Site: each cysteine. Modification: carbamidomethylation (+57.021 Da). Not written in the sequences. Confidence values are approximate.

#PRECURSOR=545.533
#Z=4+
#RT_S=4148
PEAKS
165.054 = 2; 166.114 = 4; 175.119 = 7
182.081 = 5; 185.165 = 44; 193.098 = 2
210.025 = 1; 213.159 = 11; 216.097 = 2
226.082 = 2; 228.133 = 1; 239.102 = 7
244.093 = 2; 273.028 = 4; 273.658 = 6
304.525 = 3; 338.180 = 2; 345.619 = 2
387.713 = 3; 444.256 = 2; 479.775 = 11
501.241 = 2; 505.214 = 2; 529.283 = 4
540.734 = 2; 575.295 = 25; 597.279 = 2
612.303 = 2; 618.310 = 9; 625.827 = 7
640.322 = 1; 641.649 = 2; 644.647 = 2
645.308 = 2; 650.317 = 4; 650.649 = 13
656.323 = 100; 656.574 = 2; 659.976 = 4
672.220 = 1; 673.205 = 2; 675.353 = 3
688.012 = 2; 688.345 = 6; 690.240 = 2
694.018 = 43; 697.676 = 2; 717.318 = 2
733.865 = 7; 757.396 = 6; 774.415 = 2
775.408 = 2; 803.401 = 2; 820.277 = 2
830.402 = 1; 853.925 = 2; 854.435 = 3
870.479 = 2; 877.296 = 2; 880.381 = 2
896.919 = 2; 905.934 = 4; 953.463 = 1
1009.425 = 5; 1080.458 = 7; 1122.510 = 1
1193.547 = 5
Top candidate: VLNETRSQ(deam)YEALVETNRR [80%]; else VLN(deam)ETRSQYEALVETNRR [15%]
The fragments leave the site open.
Measured neutral mass: 2178.103 Da
Peak assignments (first sequence): 175.119 = y1 | 166.114 = y2²⁺ | 273.658 = y4²⁺ | 675.353 = y5 | 338.180 = y5²⁺ | 774.415 = y6 | 387.713 = y6²⁺ | 444.256 = y7²⁺ | 479.775 = y8²⁺ | 625.827 = y10²⁺ | 733.865 = y12²⁺ | 575.295 = y14³⁺ | 618.310 = y15³⁺ | 656.323 = y16³⁺ | 694.018 = y17³⁺ | 213.159 = b2 | 529.283 = y4-NH3 | 757.396 = y6-NH3 | 870.479 = y7-NH3 | 803.401 = y13-NH3²⁺ | 853.925 = y14-NH3²⁺ | 185.165 = a2 | 216.097 = int TN | 226.082 = int NE-H2O | 228.133 = int LN | 244.093 = int NE | 501.241 = int NETR

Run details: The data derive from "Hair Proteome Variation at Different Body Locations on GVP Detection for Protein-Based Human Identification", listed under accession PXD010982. Sample from Homo sapiens. Protease used: trypsin. Recorded with HCD fragmentation (instrument: Q Exactive).